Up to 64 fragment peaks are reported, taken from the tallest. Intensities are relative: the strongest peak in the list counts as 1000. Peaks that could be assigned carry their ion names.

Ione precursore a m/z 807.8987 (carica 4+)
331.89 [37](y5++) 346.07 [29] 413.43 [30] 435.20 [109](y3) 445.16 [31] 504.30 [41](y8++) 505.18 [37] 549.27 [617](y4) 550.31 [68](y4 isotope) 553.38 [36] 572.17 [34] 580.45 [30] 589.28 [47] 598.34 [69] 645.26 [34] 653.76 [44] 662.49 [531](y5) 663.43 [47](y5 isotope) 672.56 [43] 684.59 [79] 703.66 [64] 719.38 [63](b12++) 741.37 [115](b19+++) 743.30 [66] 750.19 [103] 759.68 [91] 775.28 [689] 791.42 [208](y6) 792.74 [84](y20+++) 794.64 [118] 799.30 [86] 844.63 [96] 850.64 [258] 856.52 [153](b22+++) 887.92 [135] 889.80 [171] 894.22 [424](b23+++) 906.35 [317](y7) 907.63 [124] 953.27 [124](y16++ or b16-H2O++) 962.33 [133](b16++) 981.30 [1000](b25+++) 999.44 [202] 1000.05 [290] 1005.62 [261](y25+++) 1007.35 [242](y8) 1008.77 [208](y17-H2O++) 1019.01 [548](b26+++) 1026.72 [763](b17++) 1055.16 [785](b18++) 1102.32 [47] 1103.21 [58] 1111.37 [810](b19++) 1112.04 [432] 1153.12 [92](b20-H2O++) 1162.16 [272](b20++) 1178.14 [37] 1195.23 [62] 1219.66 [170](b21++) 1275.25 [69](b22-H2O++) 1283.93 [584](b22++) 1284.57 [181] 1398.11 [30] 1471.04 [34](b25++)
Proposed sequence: DVDE(+14.02)AYM(+15.99)NKVELESRLEGLTDEINFLR
ID confidence: 30%
Not ruled out: DVDEAYM(+15.99)NKVE(+14.02)LESRLEGLTDEINFLR - 25%; D(+14.02)VDEAYM(+15.99)NKVELESRLEGLTDEINFLR - 10%; DVD(+14.02)EAYM(+15.99)NKVELESRLEGLTDEINFLR - 10%
Localization is not certain.

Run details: The material is from Homo sapiens. The sample: strain: MCF-7; material: cells; extract: immunoprecipitate, in-gel trypsin digest. Digestion of the proteins employed trypsin. Low-resolution MS/MS; allow 0.5 m/z on fragment masses.